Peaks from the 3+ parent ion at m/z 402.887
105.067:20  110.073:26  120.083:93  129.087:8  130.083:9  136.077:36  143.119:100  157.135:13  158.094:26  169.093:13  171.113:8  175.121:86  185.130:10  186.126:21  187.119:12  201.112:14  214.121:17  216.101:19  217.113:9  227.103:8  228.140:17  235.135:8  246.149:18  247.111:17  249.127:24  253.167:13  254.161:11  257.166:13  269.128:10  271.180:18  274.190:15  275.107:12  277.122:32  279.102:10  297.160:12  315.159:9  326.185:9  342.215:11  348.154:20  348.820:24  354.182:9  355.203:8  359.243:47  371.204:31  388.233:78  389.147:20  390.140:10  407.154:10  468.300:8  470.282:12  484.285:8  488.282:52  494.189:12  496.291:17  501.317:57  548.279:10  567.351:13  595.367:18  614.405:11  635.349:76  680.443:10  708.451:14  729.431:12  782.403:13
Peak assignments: y1 (175.12), y2 (274.19), y3 (388.23), y4 (501.32), y5 (614.41), y6 (729.43), y1-NH3 (158.09), y2-NH3 (257.17), y2-NH3²⁺ (129.09), y3-NH3 (371.20), b3-H2O (297.16), SQYD internal (494.19), Y immonium (136.08)
Best hit: VSQYDIINVR
Confidence: 99%
Close rivals: none
Formula: C53H87N15O17
Share of listed intensity explained: 28%
Cleavages seen: 6 of 9
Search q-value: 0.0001
Organism: Corynebacterium glutamicum
Observed mass: 1205.639 Da

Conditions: The sample was sourced from Corynebacterium glutamicum ATCC 13032. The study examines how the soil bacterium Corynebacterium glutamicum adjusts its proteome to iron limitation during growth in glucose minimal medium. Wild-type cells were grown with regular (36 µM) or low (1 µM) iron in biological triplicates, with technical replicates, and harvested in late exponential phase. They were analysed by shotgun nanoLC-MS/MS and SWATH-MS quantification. Experimental condition: strain: ATCC 13032; genotype: wild type; material: cells; medium: glucose minimal medium; time: late exponential phase; treatment: regular iron; dose: 36 µM iron. Enzyme used for proteolysis: trypsin. MS instrument: TripleTOF 6600.